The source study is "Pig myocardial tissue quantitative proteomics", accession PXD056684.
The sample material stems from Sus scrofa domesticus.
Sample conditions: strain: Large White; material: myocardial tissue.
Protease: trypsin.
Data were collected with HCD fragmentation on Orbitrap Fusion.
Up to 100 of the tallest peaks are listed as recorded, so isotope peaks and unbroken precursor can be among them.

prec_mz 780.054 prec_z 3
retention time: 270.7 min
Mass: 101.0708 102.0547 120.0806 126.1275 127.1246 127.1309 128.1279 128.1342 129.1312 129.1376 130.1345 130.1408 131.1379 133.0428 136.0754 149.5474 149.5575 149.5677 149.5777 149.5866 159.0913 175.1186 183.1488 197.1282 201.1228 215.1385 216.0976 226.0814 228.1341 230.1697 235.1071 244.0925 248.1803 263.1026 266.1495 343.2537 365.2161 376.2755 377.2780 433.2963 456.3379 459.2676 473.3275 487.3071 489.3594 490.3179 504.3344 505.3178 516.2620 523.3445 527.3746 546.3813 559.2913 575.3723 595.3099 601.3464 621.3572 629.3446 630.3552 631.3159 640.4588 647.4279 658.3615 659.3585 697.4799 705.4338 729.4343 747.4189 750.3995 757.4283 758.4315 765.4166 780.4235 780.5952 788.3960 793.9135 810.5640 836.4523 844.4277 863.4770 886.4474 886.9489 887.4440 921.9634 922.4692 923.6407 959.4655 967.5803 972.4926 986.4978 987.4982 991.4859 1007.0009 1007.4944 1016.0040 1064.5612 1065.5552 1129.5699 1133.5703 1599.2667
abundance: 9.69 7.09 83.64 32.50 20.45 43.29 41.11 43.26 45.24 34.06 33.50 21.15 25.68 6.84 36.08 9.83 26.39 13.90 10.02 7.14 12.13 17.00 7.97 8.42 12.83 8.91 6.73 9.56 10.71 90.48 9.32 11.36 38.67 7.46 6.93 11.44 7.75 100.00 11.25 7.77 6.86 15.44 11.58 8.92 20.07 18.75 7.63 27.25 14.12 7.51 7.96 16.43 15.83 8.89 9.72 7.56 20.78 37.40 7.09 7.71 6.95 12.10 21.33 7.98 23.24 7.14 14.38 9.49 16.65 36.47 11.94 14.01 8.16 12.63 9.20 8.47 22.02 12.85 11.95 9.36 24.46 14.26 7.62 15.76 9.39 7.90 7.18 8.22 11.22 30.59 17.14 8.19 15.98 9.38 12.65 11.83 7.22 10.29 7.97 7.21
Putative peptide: (tmt)-DGNLIEDFVFDGGVGDIGNR
Estimated confidence: 99%
Molecular formula: C99[13C]4H157N26[15N]O35
Share of listed intensity explained: 40%
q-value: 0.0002
Precursor neutral mass: 2337.140 Da
Residues the ladder does not order: D1-N3, I5-D7, V9-F10, G12-V14, G15-D16, I17-N19
Marked peaks:
m/z 230.1697: whole tag
m/z 120.0806: immonium F
m/z 129.1312: reporter ion
m/z 127.1309: reporter ion
m/z 128.1342: reporter ion
m/z 128.1279: reporter ion
m/z 629.3446: b_4
m/z 129.1376: reporter ion
m/z 130.1345: reporter ion
m/z 126.1275: reporter ion
m/z 986.4978: b_7
m/z 131.1379: reporter ion
m/z 130.1408: reporter ion
m/z 127.1246: reporter ion
m/z 987.4982: b_7+i
m/z 175.1186: y_1
m/z 459.2676: y_4
m/z 516.2620: b_3
m/z 844.4277: y_9
m/z 1133.5703: b_8
m/z 631.3159: y_6
m/z 601.3464: a_4
m/z 959.4655: y_10
m/z 102.0547: immonium E